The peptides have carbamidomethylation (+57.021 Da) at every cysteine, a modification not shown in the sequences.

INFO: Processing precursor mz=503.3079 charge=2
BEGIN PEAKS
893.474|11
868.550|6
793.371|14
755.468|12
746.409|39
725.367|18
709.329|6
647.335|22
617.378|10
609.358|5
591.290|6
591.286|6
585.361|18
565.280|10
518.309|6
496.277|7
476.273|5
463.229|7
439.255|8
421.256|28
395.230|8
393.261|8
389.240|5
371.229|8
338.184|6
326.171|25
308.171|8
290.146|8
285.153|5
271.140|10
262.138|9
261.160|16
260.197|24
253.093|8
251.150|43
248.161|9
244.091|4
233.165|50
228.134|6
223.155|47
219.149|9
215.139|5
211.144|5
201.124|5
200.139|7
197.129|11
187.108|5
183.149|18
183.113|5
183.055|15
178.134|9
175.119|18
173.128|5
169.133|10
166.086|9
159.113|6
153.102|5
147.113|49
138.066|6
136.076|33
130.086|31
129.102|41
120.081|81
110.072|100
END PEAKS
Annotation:
147.113 y1 +K
260.197 y2 +I
389.240 y3 +E
585.361 y5 +PV
755.468 y7 +GL
868.550 y8 +L
251.150 b2 +HL
308.171 b3 +G
421.256 b4 +L
518.309 b5 +P
617.378 b6 +V
129.102 y1-H2O
130.086 y1-NH3
371.229 y3-H2O
223.155 a2
393.261 a4
169.133 internal PV-CO
183.149 internal LP-CO
197.129 internal PV
211.144 internal LP
326.171 internal PVE
439.255 internal LPVE
110.072 imm. H
Candidates:
#1 HLGLPVEIK	0.99
Elemental formula: C47H80N12O12
Calculated mass: 1004.6019 Da
Matched intensity: 50%
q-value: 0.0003
Residues the ladder does not order: none

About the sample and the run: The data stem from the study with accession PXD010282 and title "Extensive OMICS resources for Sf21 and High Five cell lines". Species listed for the study: Spodoptera frugiperda and Trichoplusia ni. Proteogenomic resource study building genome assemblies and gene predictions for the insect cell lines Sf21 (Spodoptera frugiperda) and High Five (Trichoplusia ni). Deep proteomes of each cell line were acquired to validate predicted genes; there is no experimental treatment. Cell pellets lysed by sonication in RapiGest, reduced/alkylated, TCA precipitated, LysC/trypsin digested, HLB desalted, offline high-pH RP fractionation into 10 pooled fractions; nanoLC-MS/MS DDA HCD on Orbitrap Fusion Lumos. The proteins were cleaved with trypsin. Fragment m/z values are singly charged equivalents where a charge could be assigned, and as recorded otherwise.